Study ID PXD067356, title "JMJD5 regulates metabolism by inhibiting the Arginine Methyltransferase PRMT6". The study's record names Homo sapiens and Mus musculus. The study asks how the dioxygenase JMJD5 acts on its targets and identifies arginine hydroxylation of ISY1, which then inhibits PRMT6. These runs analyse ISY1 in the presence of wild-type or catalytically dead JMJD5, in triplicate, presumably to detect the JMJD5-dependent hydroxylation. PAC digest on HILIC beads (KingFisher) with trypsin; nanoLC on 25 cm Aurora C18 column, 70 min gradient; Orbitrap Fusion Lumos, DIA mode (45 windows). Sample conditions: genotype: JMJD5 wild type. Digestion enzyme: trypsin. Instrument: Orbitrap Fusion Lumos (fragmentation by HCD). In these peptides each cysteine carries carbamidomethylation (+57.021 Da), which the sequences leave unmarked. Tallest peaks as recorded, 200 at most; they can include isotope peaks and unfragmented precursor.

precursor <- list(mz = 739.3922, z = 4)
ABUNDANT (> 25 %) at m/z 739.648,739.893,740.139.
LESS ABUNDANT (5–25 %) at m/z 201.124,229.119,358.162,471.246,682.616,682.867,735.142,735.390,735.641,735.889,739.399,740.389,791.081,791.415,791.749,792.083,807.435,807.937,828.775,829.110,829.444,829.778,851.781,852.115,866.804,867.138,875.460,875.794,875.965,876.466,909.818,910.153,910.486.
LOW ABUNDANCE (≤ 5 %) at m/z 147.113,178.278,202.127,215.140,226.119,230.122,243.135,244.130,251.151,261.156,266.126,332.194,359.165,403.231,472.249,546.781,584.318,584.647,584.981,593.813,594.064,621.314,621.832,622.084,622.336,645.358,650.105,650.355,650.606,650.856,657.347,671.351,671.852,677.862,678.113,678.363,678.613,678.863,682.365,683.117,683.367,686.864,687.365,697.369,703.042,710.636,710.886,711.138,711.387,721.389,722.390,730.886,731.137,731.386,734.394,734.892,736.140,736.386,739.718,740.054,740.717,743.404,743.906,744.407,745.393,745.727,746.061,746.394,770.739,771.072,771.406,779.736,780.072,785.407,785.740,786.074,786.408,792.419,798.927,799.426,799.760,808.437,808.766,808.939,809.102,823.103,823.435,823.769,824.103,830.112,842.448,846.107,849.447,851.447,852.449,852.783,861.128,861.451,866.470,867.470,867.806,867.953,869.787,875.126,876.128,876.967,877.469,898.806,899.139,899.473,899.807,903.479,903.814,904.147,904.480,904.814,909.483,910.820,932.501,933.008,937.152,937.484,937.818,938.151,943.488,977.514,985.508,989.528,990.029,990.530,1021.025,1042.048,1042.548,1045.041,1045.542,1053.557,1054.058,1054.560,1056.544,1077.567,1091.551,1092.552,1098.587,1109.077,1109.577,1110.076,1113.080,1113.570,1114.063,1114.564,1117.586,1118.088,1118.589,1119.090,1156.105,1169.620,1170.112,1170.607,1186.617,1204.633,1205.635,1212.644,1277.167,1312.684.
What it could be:
#1 DLEILHQQNIHQLQNRLSELEAANK (high, 99%)
Modifications: none
Calculated monoisotopic mass: 2953.5370 Da
Precursor error: +0.9 ppm
Matched intensity: 44%
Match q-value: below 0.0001
Source protein: Spindle assembly abnormal protein 6 homolog (SASS6, Q6UVJ0)
Protein positions: 238-262
Organism: Homo sapiens
Measured neutral mass: 2953.540 Da
Peak identities:
791.415,y20+++ isotope
201.124,a2
829.110,y21+++ isotope
791.749,y20+++ 2nd isotope
358.162,b3
829.444,y21+++ 2nd isotope
735.390,p-NH3++++ isotope
866.804,y22+++ isotope
735.641,p-NH3++++ 2nd isotope
791.081,y20+++
851.781,b21+++ isotope
875.460,b22+++ isotope
229.119,b2
867.138,y22+++ 2nd isotope
852.115,b21+++ 2nd isotope
735.889,p-NH3++++ 3rd isotope
792.083,y20+++ 3rd isotope
875.794,b22+++ 2nd isotope
828.775,y21+++
829.778,y21+++ 3rd isotope
807.937,y14++ isotope
471.246,b4
735.142,p-NH3++++
807.435,y14++
867.470,y22+++ 3rd isotope
909.483,y23+++
261.156,y2
745.727,y19+++ isotope
876.128,b22+++ 3rd isotope
866.470,y22+++
852.449,b21+++ 3rd isotope
808.437,y14++ 2nd isotope
851.447,b21+++
1118.088,y19++ isotope
899.139,b23+++ isotope
743.906,y13++ isotope
743.404,y13++
1204.633,b10
1091.551,b9
147.113,y1
403.231,y4
875.126,b22+++
359.165,b3 isotope
899.473,b23+++ 2nd isotope
584.318,y15+++
746.061,y19+++ 2nd isotope
1054.058,y18++ isotope
593.813,b10-H2O++
1205.635,b10 isotope
721.389,b6
1118.589,y19++ 2nd isotope
1092.552,b9 isotope
771.072,b19+++ isotope
671.852,b11++ isotope
202.127,a2 isotope
799.426,y14-NH3++ isotope
244.130,y2-NH3
671.351,b11++
990.029,y17++ isotope
1109.577,y19-NH3++ isotope
1117.586,y19++
977.514,b8
251.151,internal LH
472.249,b4 isotope
682.365,y23++++
1054.560,y18++ 2nd isotope
745.393,y19+++
332.194,y3
744.407,y13++ 2nd isotope
1053.557,y18++
243.135,internal LE
899.807,b23+++ 3rd isotope
771.406,b19+++ 2nd isotope
734.394,y13-H2O++
650.105,y22++++
746.394,y19+++ 3rd isotope
898.806,b23+++
1109.077,y19-NH3++
710.636,y24++++
266.126,internal HQ
686.864,y12++
989.528,y17++
687.365,y12++ isotope
734.892,y13-H2O++ isotope
1045.542,y18-NH3++ isotope
770.739,b19+++
722.390,b6 isotope
849.447,b7
933.008,y16++ isotope
230.122,b2 isotope
798.927,y14-NH3++
677.862,y12-H2O++
932.501,y16++
1119.090,y19++ 3rd isotope
1110.076,y19-NH3++ 2nd isotope
645.358,y6
1045.041,y18-NH3++
215.140,internal LE-CO
808.939,y14++ 3rd isotope
1186.617,b10-H2O
990.530,y17++ 2nd isotope